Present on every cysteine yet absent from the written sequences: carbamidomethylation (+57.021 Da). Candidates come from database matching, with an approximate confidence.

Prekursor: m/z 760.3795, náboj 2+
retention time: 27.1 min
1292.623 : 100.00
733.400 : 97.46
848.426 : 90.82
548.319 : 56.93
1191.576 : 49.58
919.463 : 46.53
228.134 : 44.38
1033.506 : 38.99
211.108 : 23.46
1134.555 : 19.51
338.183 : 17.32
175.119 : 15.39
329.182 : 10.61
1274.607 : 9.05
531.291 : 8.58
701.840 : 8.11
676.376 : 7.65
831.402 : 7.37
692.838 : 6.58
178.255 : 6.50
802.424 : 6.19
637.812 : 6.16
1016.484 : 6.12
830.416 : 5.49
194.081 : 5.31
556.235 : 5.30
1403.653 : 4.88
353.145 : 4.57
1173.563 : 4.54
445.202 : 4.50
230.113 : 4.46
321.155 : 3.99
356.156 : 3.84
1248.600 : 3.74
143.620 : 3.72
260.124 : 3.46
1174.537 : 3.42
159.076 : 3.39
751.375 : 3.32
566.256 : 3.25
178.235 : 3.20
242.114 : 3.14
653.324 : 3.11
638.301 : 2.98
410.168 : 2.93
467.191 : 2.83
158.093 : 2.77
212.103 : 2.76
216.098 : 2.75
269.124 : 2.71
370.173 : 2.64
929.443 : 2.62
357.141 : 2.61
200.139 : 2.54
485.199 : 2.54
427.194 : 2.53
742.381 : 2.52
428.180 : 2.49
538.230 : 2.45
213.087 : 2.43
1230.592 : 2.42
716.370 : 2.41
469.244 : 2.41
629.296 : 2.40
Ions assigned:
y1+ 175.12
y2+ 338.18
y4+ 548.32
y5+ 676.38
y6+ 733.40
y7+ 848.43
y8+ 919.46
y9+ 1033.51
y10+ 1134.56
y11+ 1191.58
y12+ 1292.62
b2+ 228.13
b3+ 329.18
y1-NH3+ 158.09
y2-NH3+ 321.16
y4-NH3+ 531.29
y6-NH3+ 716.37
y7-NH3+ 831.40
y9-NH3+ 1016.48
y11-H2O+ 1173.56
y12-H2O+ 1274.61
y12-H2O++ 637.81
y12-NH3++ 638.30
y13-NH3+ 1403.65
y13-H2O++ 701.84
b2-NH3+ 211.11
b5-H2O+ 469.24
a2+ 200.14
parent-H2O++ 751.38
internal TG 159.08
internal QT-H2O 212.10
internal TN 216.10
internal QT 230.11
internal TGT-H2O 242.11
internal TGT 260.12
Assignment: VQTGTNAN(+0.98)GQPIYR
Probability: 99%
Modified residues: deamidation on N8 | Formula: C64H102N20O23 | Calculated mass: 1518.7427 Da | Matched intensity: 87% | Bonds covered: 11 of 13 | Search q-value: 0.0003 | Precursor neutral mass: 1518.744 Da | Order not shown by the fragments: V1-Q2, P11-I12

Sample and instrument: Derived from Moorella thermoacetica ATCC 39073. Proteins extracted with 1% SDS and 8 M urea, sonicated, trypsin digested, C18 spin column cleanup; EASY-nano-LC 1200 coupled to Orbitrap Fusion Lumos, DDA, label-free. Proteins were subjected to digestion with trypsin. How were the spectra acquired? On Orbitrap Fusion Lumos, using HCD.